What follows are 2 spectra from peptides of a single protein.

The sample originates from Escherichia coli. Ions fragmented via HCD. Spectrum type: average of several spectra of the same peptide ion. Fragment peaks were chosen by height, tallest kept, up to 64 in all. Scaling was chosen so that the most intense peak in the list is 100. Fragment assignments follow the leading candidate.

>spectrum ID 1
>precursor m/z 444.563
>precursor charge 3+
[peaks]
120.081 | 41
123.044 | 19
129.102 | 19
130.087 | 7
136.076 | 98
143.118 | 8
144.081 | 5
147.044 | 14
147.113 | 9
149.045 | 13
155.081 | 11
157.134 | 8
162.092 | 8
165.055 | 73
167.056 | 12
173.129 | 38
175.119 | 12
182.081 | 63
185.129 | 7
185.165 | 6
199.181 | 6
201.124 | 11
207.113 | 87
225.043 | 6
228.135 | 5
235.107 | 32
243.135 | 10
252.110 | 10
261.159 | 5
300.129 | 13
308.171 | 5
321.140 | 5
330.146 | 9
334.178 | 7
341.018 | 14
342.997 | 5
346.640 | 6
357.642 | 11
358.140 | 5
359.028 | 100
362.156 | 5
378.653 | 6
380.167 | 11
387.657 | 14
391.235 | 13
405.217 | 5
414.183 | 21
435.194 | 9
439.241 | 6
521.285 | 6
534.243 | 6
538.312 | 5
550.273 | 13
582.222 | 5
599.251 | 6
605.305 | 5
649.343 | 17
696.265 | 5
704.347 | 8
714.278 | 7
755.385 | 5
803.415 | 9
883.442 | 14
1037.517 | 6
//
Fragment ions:
ion	m/z
y1	182.081
b2	235.107
b3	334.178
b4	405.217
b7	755.385
b8	883.442
b10	1037.517
a2	207.113
internal AVH	308.171
internal HNQ	380.167
immonium F	120.081
immonium Y	136.076
Peptide matches:
- SFVAVHNQPGLY (0.99)

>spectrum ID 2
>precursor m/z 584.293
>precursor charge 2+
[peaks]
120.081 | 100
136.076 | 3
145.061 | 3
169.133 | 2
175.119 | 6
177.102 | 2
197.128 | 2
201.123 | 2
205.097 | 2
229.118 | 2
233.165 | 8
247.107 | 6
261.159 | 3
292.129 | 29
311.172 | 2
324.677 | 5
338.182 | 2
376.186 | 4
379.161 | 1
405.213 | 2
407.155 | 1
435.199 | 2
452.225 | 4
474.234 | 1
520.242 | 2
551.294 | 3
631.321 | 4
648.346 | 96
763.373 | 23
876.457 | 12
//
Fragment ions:
ion	m/z
y1	175.119
y2	338.182
y3	452.225
y4	551.294
y5	648.346
y5 2+	324.677
y6	763.373
y7	876.457
b2	145.061
b3	292.129
b4	405.213
b5	520.242
y3-NH3	435.199
y5-NH3	631.321
internal PV-CO	169.133
internal GF-CO	177.102
internal PV	197.128
internal LD-CO	201.123
internal GF	205.097
internal LD	229.118
internal FL-CO	233.165
internal FL	261.159
internal PVN	311.172
internal FLD	376.186
internal PVNY	474.234
immonium F	120.081
immonium Y	136.076
Peptide matches:
- SGFLDPVNYR (0.99)

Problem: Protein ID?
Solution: Outer membrane protein Slp (slp, P37194).

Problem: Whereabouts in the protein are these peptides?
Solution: SFVAVHNQPGLY (37-48), SGFLDPVNYR (99-108).

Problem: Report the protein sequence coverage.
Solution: 12% coverage, from 22 of 188 residues.